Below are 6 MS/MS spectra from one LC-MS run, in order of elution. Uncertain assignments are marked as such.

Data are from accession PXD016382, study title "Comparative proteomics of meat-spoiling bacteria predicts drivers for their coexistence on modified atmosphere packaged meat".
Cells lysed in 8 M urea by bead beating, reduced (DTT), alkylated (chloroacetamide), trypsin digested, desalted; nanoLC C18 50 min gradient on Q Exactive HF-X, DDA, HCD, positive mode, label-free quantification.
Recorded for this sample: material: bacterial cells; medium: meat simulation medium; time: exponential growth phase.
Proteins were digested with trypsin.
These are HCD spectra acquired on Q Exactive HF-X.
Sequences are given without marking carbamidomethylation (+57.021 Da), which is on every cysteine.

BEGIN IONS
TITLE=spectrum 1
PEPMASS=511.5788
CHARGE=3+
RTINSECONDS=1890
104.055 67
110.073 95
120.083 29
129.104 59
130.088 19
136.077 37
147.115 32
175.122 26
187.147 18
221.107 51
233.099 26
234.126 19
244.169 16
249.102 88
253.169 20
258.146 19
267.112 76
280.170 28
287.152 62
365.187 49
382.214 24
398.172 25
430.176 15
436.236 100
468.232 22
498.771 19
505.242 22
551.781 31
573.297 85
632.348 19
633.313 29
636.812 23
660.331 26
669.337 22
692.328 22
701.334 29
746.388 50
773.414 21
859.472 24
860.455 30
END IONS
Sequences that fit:
1. EHYGNASSIHGFGR at M+1, probability 90%
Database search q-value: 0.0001
Annotated peaks: y4 (436.236); immonium H (110.073); b2-H2O (249.102); y5 (573.297); b2 (267.112); y5++ (287.152); immonium Y (136.077); y11++ (551.781); y8 (860.455); immonium F (120.083); y12++ (633.313); y1 (175.122); p-H2O+++ (505.242); y13+++ (468.232); y7 (773.414); b3 (430.176)

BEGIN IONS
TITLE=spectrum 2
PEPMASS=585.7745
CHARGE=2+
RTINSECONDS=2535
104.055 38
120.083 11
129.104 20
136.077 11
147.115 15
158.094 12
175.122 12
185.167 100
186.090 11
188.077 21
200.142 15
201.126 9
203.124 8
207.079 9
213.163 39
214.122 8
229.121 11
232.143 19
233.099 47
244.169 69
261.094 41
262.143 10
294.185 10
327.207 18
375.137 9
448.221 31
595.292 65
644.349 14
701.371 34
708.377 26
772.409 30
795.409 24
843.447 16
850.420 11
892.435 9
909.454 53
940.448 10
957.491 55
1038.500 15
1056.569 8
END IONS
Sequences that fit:
1. MENSLFSEGR at M+1, probability 99%
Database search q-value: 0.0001
Annotated peaks: y5 (595.292); y8 (909.454); a2 (233.099); b2 (261.094); immonium M (104.055); y4 (448.221); y6 (708.377); y7 (795.409); y2 (232.143); y9 (1038.500); y1 (175.122); y1-NH3 (158.094); immonium F (120.083); internal SL (201.126); y8-NH3 (892.435); b3 (375.137)

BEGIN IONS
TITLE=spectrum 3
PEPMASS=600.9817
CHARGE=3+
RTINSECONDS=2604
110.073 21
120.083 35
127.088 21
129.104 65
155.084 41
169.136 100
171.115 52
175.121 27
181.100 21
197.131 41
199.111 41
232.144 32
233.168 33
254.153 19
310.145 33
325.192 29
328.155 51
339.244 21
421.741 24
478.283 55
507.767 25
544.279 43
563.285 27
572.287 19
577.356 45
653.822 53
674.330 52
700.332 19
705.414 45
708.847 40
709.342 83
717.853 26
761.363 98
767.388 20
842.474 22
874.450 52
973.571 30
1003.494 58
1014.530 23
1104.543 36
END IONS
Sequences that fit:
1. LGPVQYEGN[+0.9840]HQVFVGR, probability 95%
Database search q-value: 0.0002
Annotated peaks: internal PV-CO (169.136); y12-NH3++ (709.342); y4 (478.283); y11++ (653.822); b2 (171.115); y6 (705.414); y5 (577.356); y14+++ (544.279); internal GP (155.084); internal PV (197.131); y12-H2O++ (708.847); immonium F (120.083); y2 (232.144); internal PVQ (325.192); y10-H2O++ (563.285); y1 (175.121); y12++ (717.853); y9++ (507.767); y7++ (421.741); y9 (1014.530); y7 (842.474); internal GP-CO (127.088); immonium H (110.073); y13++ (767.388); internal GPV (254.153); y10++ (572.287)

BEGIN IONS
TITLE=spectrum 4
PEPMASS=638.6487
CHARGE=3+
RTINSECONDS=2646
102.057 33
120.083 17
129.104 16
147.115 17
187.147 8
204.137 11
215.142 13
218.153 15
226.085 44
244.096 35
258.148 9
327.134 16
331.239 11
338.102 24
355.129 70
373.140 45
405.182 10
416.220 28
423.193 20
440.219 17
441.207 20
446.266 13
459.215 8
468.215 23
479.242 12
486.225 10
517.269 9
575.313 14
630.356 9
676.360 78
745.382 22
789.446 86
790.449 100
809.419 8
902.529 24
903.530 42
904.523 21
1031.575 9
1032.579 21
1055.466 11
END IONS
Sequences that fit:
1. NHQVFEGGGEIDLTPDGK at M+1, probability 90%
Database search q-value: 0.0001
Annotated peaks: immonium E (102.057); y4 (416.220); y7 (745.382); immonium F (120.083); y1 (147.115); y1-H2O (129.104); b4 (479.242); y2 (204.137); b10 (1055.466); y5 (517.269); y6 (630.356)

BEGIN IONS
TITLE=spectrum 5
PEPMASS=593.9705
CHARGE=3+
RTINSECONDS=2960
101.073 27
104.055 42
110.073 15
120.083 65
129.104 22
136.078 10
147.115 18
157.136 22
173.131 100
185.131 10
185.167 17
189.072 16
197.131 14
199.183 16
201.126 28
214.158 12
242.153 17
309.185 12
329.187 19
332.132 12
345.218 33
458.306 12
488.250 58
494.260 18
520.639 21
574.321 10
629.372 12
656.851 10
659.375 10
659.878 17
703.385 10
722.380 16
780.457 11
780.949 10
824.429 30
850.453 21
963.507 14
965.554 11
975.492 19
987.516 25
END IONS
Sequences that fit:
1. MGFNQTIHFENVVSR at M+1, probability 99%
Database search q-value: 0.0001
Annotated peaks: immonium F (120.083); immonium M (104.055); y14++ (824.429); immonium Q (101.073); y8 (987.516); y7 (850.453); y8++ (494.260); b2 (189.072); y12++ (722.380); immonium H (110.073); y11-NH3++ (656.851); y6 (703.385)

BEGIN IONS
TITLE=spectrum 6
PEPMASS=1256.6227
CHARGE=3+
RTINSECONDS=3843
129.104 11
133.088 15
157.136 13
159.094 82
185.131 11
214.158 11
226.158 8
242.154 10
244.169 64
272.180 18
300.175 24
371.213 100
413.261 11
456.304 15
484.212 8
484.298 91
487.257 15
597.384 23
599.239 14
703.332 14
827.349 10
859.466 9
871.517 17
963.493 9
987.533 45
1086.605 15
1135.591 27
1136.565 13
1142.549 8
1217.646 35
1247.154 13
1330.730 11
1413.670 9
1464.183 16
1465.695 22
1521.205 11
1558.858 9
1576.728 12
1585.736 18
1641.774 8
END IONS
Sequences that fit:
1. AIWLIQDTTAEQ[+0.9840]LSELKECAPEFEFITDQDPK at M+1, probability 80%
2. AIWLIQ[+0.9840]DTTAEQLSELKECAPEFEFITDQDPK at M+1, probability 10%
3. anything else, probability 10%
Annotated peaks (top candidate): b3 (371.213); b4 (484.298); immonium W (159.094); y2 (244.169); internal IW (300.175); b5 (597.384); y12 (1465.695); y27++ (1585.736); internal IW-CO (272.180); y25++ (1464.183); a4 (456.304); y4 (487.257); y6 (703.332); a2 (157.136); y27-H2O++ (1576.728); y1-H2O (129.104); internal IWL (413.261); b2 (185.131); internal IQ-CO (214.158); internal IQ (242.154); y24++ (1413.670); y8 (963.493); y2-H2O (226.158)